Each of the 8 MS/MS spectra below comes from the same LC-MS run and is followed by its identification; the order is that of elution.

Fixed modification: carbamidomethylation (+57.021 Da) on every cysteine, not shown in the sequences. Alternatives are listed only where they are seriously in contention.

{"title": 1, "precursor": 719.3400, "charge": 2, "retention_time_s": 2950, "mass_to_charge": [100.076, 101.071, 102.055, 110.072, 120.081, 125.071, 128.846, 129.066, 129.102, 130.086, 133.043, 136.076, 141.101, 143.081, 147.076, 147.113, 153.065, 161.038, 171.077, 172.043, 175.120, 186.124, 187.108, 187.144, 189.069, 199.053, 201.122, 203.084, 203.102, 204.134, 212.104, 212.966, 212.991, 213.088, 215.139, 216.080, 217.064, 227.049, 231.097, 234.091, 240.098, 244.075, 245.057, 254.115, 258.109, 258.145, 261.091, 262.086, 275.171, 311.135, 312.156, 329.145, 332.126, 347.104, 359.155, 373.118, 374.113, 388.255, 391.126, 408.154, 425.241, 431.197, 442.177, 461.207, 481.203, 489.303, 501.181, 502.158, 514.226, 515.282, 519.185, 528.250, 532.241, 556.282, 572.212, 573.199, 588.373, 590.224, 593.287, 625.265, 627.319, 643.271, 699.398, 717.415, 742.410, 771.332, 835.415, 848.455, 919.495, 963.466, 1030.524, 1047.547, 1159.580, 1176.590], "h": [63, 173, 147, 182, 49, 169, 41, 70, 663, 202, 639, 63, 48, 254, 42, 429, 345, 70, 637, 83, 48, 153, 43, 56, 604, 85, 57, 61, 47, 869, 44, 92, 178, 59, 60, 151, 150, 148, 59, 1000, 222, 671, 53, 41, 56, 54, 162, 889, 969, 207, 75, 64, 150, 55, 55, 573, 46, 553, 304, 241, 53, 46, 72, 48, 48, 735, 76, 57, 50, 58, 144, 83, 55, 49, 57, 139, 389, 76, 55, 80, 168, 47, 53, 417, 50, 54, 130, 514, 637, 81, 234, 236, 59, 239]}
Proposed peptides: {"CTEQAMEVTLAGK": 0.99}
Assignments:
a2: 234.091
y3: 275.171
b2: 262.086
y2: 204.134
y5: 489.303
b2-18: 244.075
y1-18: 129.102
a1: 133.043
y9: 919.495
b3-18: 373.118
y4: 388.255
y8: 848.455
y1: 147.113
y7: 717.415
y6: 588.373
b3: 391.126
y11: 1176.590
y10: 1047.547
y10-17: 1030.524
internal EQ-18: 240.098
internal EQA-18: 311.135
y1-17: 130.086
imm(Q): 101.071
internal ME: 261.091
y2-18: 186.124
internal AME: 332.126
imm(E): 102.055
b4: 519.185
b5-17: 573.199
b4-18: 501.181
b5: 590.224
internal AG: 129.066
internal EQA: 329.145
internal AM: 203.084
internal TL: 215.139
internal TE-18: 213.088
internal TE: 231.097
internal VT: 201.122
b4-17: 502.158
b5-18: 572.212
internal EQ: 258.109
internal TL-28: 187.144
internal TEQ: 359.155
y3-17: 258.145
y7-18: 699.398
internal MEVT: 461.207
internal TE-28: 203.102
internal AMEV: 431.197
y2-17: 187.108

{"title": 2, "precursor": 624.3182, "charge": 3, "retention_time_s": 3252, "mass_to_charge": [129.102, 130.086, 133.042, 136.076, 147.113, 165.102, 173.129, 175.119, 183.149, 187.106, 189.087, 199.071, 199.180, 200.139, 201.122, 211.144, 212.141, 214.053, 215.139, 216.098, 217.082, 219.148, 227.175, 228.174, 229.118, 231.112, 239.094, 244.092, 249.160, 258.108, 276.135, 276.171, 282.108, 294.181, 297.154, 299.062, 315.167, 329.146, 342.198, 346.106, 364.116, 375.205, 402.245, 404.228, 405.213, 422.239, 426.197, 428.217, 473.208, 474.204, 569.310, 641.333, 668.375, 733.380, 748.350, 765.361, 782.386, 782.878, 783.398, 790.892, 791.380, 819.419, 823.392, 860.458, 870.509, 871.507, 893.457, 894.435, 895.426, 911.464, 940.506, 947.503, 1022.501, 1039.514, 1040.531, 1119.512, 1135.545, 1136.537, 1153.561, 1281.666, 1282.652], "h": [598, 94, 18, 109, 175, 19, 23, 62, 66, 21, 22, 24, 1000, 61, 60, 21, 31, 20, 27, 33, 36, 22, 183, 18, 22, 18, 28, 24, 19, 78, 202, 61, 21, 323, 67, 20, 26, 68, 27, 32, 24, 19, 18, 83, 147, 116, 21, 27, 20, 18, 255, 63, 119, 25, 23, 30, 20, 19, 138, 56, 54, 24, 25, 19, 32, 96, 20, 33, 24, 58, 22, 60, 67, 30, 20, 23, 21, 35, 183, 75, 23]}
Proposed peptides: {"LIDTM[+15.9949]KNQQDVFQFK": 0.99}
Assignments:
a2: 199.180
y1-18: 129.102
y2: 294.181
y4: 569.310
internal M[+15.9949]K: 276.135
y9: 1153.561
b2: 227.175
y1: 147.113
y3-17: 405.213
y6: 783.398
y5: 668.375
y3: 422.239
y1-17: 130.086
y3-18: 404.228
y10: 1281.666
y8-17: 1022.501
y10^2: 641.333
y2-18: 276.171
internal ID-28: 201.122
y7: 911.464
internal DT: 217.082
y9-17: 1136.537
y7-17: 894.435
internal QD-28: 216.098
internal DTM[+15.9949]-18: 346.106
y12^2: 765.361
y8: 1039.514
b3: 342.198
internal QD: 244.092
internal DTM[+15.9949]: 364.116
internal DT-18: 199.071
internal DT-28: 189.087
internal ID: 229.118
y9-18: 1135.545
y7-18: 893.457
internal VFQ: 375.205

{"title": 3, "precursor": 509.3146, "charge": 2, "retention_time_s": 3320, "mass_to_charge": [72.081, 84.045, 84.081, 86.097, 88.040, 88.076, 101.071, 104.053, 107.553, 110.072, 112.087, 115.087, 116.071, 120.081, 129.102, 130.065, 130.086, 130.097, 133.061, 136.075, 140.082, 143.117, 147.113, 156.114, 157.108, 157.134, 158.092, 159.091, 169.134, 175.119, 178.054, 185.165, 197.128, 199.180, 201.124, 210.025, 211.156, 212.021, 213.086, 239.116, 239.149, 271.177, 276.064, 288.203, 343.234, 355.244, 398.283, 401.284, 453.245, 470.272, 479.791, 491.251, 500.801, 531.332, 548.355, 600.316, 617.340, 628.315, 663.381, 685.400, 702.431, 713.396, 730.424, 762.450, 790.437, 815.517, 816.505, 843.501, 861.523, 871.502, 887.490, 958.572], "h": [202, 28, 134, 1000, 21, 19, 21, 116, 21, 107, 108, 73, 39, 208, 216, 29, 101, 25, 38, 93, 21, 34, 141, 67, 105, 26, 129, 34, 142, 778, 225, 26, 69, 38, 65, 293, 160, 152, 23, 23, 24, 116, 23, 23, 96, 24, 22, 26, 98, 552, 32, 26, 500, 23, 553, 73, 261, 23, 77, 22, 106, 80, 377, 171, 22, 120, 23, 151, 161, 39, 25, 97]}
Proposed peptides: {"RVVDFLIR": 0.99}
Assignments:
imm(L/I): 86.097
y1: 175.119
y4: 548.355
b4: 470.272
prec-17^2: 500.801
b6: 730.424
b5: 617.340
imm(F): 120.081
imm(V): 72.081
y6: 762.450
y7: 861.523
b7: 843.501
y1-17: 158.092
a7: 815.517
y2-17: 271.177
imm(R-17): 112.087
a6: 702.431
y1-18: 157.108
b4-17: 453.245
b6-17: 713.396
y5: 663.381
b5-17: 600.316
y3: 401.284
b3: 355.244
b2-17: 239.149
y4-17: 531.332
y2: 288.203
imm(D): 88.040

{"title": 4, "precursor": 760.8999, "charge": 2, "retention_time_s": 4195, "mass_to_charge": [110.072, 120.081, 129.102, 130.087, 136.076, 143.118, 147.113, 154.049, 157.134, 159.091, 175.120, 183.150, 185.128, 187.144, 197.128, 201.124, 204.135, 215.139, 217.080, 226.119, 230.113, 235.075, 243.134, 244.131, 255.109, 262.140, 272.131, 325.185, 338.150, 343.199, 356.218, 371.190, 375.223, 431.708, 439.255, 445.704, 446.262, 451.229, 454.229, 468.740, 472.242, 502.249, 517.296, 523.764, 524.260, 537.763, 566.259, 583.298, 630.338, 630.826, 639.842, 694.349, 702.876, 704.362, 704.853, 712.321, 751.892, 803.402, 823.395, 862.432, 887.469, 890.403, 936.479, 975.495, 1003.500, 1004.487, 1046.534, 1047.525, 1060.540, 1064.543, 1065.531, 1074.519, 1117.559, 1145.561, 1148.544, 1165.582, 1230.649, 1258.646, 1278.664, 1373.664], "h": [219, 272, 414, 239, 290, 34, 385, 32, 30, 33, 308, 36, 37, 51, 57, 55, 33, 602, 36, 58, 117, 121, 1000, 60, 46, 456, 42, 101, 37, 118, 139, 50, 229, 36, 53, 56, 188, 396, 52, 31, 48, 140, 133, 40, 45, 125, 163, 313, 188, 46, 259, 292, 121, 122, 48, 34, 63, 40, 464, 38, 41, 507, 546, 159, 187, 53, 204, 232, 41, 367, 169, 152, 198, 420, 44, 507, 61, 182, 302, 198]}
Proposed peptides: {"IELTQLEKDFER": 0.99}
Assignments:
b2: 243.134
a2: 215.139
y7: 936.479
y9: 1165.582
y6: 823.395
y3: 451.229
y8: 1064.543
y9^2: 583.298
y1: 175.120
y10: 1278.664
y5: 694.349
imm(F): 120.081
y10^2: 639.842
y8-17: 1047.525
y8-18: 1046.534
y4: 566.259
b3: 356.218
y11^2: 704.362
internal LTQ: 343.199
internal TQ: 230.113
internal LTQ-18: 325.185
prec-18^2: 751.892
internal KD: 244.131
b4-18: 439.255
internal QLE: 371.190
internal ELTQ: 472.242
y10-18^2: 630.826
y8-17^2: 524.260
y9-17: 1148.544
y8-18^2: 523.764
y7^2: 468.740

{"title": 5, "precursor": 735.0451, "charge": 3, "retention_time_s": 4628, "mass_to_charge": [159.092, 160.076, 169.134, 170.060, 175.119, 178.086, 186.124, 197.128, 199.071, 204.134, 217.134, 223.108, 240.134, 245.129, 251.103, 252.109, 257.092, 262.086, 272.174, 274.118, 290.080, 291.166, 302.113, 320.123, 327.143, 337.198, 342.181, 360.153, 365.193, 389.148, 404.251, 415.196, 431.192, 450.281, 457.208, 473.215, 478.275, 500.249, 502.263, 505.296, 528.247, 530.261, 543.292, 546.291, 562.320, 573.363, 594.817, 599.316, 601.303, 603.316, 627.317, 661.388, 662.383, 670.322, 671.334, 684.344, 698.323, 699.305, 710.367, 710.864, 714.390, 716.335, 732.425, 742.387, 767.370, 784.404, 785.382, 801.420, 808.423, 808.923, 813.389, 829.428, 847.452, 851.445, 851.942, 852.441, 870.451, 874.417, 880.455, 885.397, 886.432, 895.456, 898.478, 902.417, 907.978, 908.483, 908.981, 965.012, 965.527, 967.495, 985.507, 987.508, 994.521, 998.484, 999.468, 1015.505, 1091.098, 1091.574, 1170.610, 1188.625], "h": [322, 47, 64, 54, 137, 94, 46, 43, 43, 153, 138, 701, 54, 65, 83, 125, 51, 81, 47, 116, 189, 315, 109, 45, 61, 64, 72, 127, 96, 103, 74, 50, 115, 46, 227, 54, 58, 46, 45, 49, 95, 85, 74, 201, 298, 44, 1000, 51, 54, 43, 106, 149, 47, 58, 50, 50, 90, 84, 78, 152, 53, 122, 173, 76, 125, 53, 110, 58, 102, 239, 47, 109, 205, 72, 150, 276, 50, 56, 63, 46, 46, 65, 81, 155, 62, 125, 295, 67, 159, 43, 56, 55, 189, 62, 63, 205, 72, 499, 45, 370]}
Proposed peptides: {"WSAQKDWIPPFDAVGTISGK": 0.99}
Assignments:
y12^2: 594.817
y11: 1091.574
y12: 1188.625
imm(W): 159.092
y3: 291.166
y6: 562.320
internal PPFD: 457.208
b8: 1015.505
y9: 847.452
y11^2: 546.291
y10: 994.521
y8: 732.425
b7: 902.417
y2: 204.134
y7: 661.388
internal PF-28: 217.134
internal PFD: 360.153
b6: 716.335
b2: 274.118
internal PFDA: 431.192
internal DW: 302.113
internal PPFDAV: 627.317
internal PPFDA: 528.247
b6-18: 698.323
internal PFDAV: 530.261
b6-17: 699.305
internal KDWI: 543.292
y4: 404.251
internal PPF: 342.181
internal PF: 245.129
b3-18: 327.143
b11-17^2: 670.322
a7: 874.417
a8: 987.508
b4: 473.215
b5: 601.303
internal DWI: 415.196
y5: 505.296
b7-17: 885.397
y2-18: 186.124
y12-18: 1170.610

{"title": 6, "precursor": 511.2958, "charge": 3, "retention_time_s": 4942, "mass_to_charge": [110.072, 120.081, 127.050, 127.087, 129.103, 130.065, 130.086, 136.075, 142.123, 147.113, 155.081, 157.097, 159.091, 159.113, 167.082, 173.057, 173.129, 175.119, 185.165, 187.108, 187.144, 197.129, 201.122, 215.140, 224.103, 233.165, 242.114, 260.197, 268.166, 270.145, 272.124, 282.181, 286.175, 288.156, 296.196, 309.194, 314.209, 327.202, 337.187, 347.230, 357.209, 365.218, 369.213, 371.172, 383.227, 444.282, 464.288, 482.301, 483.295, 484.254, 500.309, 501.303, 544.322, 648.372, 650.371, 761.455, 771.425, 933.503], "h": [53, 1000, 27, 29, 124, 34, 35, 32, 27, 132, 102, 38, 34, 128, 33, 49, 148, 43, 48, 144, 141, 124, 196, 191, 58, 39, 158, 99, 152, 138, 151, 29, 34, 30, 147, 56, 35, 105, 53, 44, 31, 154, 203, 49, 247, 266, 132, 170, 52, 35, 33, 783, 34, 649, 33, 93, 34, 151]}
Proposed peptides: {"ITVSVVGDLFGPSLK": 0.99}
Assignments:
imm(F): 120.081
y5: 501.303
y6: 648.372
y4: 444.282
b4-18: 383.227
internal TV: 201.122
b2: 215.140
b5-18: 482.301
internal GPS: 242.114
internal VSV-18: 268.166
y9: 933.503
internal VGD: 272.124
internal TV-28: 173.129
b3-18: 296.196
internal VS: 187.108
a2: 187.144
internal TVS-18: 270.145
y1: 147.113
internal VS-28: 159.113
y1-18: 129.103
b2-18: 197.129
internal GP: 155.081
y2: 260.197
y7: 761.455
internal GPS-18: 224.103
y5-18: 483.295
internal GD: 173.057
y3: 347.230
internal VG: 157.097
b3: 314.209
y1-17: 130.086
b8: 771.425
internal VSV: 286.175
b5: 500.309
y13-18^2: 650.371
internal TVS: 288.156
internal GP-28: 127.087

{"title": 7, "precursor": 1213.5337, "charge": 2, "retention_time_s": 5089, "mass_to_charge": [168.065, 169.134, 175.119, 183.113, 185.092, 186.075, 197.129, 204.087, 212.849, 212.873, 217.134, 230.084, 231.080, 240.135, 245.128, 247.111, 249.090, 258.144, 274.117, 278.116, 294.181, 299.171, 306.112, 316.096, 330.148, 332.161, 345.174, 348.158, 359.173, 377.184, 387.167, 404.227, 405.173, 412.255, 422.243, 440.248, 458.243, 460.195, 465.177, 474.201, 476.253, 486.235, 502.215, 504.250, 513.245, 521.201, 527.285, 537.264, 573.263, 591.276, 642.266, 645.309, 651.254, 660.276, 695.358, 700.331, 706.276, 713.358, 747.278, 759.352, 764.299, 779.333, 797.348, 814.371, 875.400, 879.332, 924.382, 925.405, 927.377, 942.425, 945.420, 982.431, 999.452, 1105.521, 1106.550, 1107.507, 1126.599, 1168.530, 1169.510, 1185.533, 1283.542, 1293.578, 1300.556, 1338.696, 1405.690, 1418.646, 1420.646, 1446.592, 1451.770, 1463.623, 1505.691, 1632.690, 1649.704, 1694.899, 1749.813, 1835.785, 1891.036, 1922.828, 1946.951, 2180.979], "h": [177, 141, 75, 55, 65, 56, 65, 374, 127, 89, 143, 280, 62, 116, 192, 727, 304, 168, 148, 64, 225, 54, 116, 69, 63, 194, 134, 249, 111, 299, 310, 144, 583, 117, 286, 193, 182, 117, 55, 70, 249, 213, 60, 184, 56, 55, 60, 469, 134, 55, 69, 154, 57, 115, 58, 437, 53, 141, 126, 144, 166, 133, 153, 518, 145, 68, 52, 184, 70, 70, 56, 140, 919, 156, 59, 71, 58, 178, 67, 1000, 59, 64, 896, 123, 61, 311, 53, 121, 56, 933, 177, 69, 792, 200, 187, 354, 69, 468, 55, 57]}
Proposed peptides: {"VM[+15.9949]TGVSWWYDWGQNYDQFK": 0.99}
Assignments:
y9: 1185.533
y11: 1463.623
y8: 999.452
y10: 1300.556
y12: 1649.704
b2: 247.111
y6: 814.371
y4: 537.264
y14: 1922.828
y5: 700.331
y13: 1835.785
b4-18: 387.167
internal M[+15.9949]T: 249.090
y3: 422.243
a5: 476.253
b3: 348.158
y2: 294.181
b5-18: 486.235
b5-64: 440.248
y7-17: 925.405
b5: 504.250
internal TGV: 258.144
y6-17: 797.348
internal SW: 274.117
y3-18: 404.227
b7-18: 759.352
b7-64: 713.358
y8-17: 982.431
internal TGVS: 345.174
b6-18: 573.263
y11-17: 1446.592
internal SWW: 460.195
internal TGV-18: 240.135
internal M[+15.9949]TG: 306.112
y7: 942.425
y10-17^2: 642.266
y12-17: 1632.690
internal NY: 278.116
b3-18: 330.148
internal M[+15.9949]T-18: 231.080
b6-64: 527.285
y10-17: 1283.542
internal WWYD: 651.254
b8-18: 945.420
b2-64: 183.113
internal QNYD: 521.201
b6: 591.276
internal WYD: 465.177
Likely also present: TSQSQLTSVVHGILSGVPVPFSPTDTNACNGIVEK, charge 3, m/z 1213.95; its peaks: b13 1338.696, y14 1505.691, b17 1694.899, y16 1749.813, b19 1891.036

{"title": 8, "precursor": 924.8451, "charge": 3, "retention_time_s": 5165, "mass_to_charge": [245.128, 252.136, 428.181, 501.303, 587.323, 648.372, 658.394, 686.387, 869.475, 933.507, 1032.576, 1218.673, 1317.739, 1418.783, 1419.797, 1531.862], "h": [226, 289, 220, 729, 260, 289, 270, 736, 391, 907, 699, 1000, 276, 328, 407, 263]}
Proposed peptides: {"FPTAGLVPDSQKITVSVVGDLFGPSLK": 0.90}
Assignments:
y12: 1218.673
y9: 933.507
b7: 686.387
y5: 501.303
y10: 1032.576
y14 iso1: 1419.797
y14: 1418.783
y6: 648.372
y13: 1317.739
a7: 658.394
y15: 1531.862
b6: 587.323
b2: 245.128
internal PDSQ: 428.181

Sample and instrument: Taxonomy: Dreissena polymorpha. The protein sample was treated with trypsin for digestion. Mass spectrometer: Q Exactive HF.